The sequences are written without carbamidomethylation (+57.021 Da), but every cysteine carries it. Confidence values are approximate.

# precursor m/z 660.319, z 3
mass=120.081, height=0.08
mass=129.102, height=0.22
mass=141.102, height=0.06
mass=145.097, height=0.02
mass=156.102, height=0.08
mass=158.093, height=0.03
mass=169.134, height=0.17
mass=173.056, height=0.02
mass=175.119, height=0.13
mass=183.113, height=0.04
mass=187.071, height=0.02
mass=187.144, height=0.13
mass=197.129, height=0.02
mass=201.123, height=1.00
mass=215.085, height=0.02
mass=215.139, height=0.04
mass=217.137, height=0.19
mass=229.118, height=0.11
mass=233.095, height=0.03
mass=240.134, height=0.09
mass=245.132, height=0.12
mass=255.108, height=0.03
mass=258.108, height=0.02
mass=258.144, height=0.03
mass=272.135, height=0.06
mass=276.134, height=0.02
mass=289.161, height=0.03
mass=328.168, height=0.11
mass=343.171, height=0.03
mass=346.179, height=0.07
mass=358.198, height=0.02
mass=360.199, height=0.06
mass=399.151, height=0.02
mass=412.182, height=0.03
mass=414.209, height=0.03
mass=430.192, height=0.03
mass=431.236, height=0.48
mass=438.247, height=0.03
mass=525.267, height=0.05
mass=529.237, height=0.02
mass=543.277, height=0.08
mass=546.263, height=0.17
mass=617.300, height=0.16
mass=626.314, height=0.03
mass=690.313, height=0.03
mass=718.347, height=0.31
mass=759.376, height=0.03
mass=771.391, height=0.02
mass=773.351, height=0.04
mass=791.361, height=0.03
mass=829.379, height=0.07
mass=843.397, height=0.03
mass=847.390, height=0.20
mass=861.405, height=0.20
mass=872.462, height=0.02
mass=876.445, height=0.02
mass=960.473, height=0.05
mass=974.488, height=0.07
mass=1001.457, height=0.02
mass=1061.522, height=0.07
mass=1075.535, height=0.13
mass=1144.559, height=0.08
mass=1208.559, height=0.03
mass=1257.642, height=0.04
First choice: DIGDEKIM[+15.9949]TIETADAANR
Confidence: 0.99
Lower-ranked matches: none found
Modifications: oxidation on M8; Calculated mass: 1977.9313 Da; Share of listed intensity explained: 61%; Bonds covered: 12 of 17; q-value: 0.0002; Protein: Flagellin (TDE_1477, Q73MN1); Taxon: Treponema denticola; Measured neutral mass: 1977.935 Da; Residues whose order the peaks leave open: D1-I2, G3-I7
Matched peaks: 158.093 y1-NH3+, 173.056 GD internal, 175.119 y1+, 187.071 AD internal, 187.144 TI-CO internal, 197.129 TI-H2O internal, 201.123 a2+, 215.139 TI internal, 229.118 b2+, 258.108 ADA internal, 258.144 a3+, 272.135 y2-NH3+, 289.161 y2+, 343.171 y3-NH3+, 360.199 y3+, 414.209 y4-NH3+, 430.192 GDEK internal, 431.236 y4+, 529.237 y5-NH3+, 546.263 y5+, 617.300 y6+, 718.347 y7+, 771.391 b7+, 829.379 y8-H2O+, 847.390 y8+, 960.473 y9+, 1001.457 b9-H2O+, 1061.522 y10+, 1144.559 y11-CH4SO+, 1208.559 y11+, 1257.642 y12-CH4SO+

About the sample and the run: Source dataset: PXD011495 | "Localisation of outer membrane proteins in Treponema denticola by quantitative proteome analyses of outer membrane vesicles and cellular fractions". This one is from Treponema denticola ATCC 35405. Conditions of this sample: strain: ATCC 35405. Digestion was done with trypsin. Source instrument: Q Exactive.